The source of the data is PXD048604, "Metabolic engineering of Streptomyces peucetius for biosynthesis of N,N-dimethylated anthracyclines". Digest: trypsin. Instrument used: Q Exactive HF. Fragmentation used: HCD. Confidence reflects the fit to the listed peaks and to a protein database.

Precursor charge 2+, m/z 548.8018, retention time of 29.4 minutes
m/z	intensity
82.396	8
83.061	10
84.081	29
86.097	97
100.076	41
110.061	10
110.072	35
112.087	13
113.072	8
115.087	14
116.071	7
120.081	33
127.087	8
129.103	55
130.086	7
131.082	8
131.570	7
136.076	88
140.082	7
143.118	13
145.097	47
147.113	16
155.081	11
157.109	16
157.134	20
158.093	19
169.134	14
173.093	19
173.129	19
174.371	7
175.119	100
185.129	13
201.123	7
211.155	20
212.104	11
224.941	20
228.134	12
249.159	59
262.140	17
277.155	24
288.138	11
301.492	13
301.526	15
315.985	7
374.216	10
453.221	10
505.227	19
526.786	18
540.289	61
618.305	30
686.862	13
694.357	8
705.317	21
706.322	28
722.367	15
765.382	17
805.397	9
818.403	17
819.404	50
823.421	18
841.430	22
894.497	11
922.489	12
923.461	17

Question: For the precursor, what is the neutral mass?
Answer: The m/z less the proton mass (1.00728), all multiplied by 2, is 1095.589 Da.

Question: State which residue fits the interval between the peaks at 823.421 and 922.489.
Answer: Spacing 99.068 -> valine (V), residue mass 99.068.

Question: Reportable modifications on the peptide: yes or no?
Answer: No, nothing to report.

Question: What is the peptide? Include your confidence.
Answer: RVFSTMTVR (0.98)

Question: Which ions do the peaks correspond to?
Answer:
112.09,immonium R-17
120.08,immonium F
157.11,y1-18
158.09,y1-17
175.12,y1
540.29,p-17^2
694.36,y6
722.37,b6
805.40,b7-18
823.42,b7
841.43,y7
894.50,a8
922.49,b8
923.46,y8-17

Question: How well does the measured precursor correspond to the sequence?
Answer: +2.9 ppm, based on a calculated m/z of 548.8002.